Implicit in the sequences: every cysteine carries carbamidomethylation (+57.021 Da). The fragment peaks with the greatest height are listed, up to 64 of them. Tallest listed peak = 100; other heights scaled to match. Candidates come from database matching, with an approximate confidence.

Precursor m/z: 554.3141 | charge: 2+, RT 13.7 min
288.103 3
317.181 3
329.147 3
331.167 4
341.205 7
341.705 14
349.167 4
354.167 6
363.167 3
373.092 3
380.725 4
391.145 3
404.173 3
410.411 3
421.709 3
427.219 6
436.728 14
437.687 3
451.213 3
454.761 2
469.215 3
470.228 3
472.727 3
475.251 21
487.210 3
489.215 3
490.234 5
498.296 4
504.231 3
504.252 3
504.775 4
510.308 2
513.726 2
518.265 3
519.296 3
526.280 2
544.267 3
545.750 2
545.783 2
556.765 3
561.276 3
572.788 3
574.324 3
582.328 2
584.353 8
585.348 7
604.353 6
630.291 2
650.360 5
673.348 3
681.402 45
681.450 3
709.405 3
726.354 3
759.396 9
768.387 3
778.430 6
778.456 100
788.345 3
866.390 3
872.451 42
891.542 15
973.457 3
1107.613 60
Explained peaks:
* 778.456 = y7
* 1107.613 = precursor
* 681.402 = y6
* 891.542 = y8
* 584.353 = y5
* 341.205 = y6(2+)
* 427.219 = b4
* 380.725 = y7-H2O(2+)
Top candidate: TDLPPPRPSK
Reliability: 0.90
Lower-ranked matches: none
PTMs: none
Bonds covered: 4 of 9
From protein: Small-conductance mechanosensitive channel (mcsS, A0A0H3CDV2)
Residues: 280-289
Taxon: Caulobacter vibrioides
Order not shown by the fragments: T1-D2, P6-K10

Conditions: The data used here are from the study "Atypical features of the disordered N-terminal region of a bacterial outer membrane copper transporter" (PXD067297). The sample was prepared from Caulobacter vibrioides NA1000. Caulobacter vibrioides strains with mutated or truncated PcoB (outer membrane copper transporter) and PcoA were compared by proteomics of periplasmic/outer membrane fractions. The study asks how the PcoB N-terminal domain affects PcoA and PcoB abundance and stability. Conditions of this sample: strain: NA1000; medium: PYE. Protein digestion was performed with trypsin. For these measurements the instrument was timsTOF Pro.